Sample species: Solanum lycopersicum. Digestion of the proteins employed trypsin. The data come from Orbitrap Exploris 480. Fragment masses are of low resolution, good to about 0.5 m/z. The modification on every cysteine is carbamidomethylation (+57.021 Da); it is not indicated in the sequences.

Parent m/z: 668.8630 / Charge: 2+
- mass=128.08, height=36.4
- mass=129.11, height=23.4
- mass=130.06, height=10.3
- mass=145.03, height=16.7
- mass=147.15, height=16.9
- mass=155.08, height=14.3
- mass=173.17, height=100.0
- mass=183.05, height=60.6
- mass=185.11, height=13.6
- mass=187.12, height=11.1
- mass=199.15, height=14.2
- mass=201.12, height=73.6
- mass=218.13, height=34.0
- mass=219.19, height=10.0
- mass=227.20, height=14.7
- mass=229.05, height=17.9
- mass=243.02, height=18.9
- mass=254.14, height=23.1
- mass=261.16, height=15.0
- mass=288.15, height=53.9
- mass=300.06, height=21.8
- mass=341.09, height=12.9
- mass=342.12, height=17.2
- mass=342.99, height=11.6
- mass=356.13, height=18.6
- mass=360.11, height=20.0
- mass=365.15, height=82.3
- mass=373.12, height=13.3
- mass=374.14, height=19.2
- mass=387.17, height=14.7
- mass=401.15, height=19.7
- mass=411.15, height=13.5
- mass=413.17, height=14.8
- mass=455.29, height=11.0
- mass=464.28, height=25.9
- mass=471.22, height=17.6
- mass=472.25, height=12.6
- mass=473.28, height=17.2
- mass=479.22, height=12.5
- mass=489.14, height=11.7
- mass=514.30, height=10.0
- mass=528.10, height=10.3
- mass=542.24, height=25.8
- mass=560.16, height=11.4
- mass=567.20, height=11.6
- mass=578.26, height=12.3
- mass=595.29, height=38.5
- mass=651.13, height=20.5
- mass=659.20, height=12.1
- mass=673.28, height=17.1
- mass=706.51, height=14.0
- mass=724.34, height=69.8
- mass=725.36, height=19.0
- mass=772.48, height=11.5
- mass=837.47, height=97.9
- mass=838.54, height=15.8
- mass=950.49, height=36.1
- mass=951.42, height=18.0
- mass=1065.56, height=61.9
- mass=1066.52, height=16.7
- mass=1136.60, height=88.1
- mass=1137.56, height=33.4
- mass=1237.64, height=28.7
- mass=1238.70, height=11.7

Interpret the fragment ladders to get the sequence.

The precursor sits at m/z 668.8630 with charge 2+, so the neutral mass is 1335.711 Da.

Here is the y series, read from the C-terminus and starting from water plus a proton (19.018):
y1 147.15: +128.13 = K/Q
y2 218.13: +70.98 = A
y3 365.15: +147.02 = F
y4 464.28: +99.13 = V
y5 595.29: +131.01 = M
y6 724.34: +129.05 = E
y7 837.47: +113.13 = L/I
y8 950.49: +113.02 = L/I
y9 1065.56: +115.07 = D
y10 1136.60: +71.04 = A
y11 1237.64: +101.04 = T
Last y ion to whole peptide (MH+): 99.08 = V

Series: b; read from: N-terminus; start: a proton (1.007):
b2 201.12: +200.11 = possibly A + E, or L/I + S, or T + V
b? 387.17: +186.05 = possibly W, or A + D, or E + G, or S + V

With a calculated mass of 1335.711 Da, VTADLIEMVFAK is the matched peptide. Note that the steps do not separate L from I or K from Q.

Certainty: 0.99
Matched peaks: 147.15 y1; 173.17 a2; 183.05 b2-H2O; 201.12 b2; 218.13 y2; 254.14 b3-H2O; 365.15 y3; 387.17 b4; 464.28 y4; 578.26 y5-NH3; 595.29 y5; 724.34 y6; 725.36 y6 isotope; 837.47 y7; 838.54 y7 isotope; 950.49 y8; 951.42 y8 isotope; 1065.56 y9; 1066.52 y9 isotope; 1136.60 y10; 1137.56 y10 isotope; 1237.64 y11; 1238.70 y11 isotope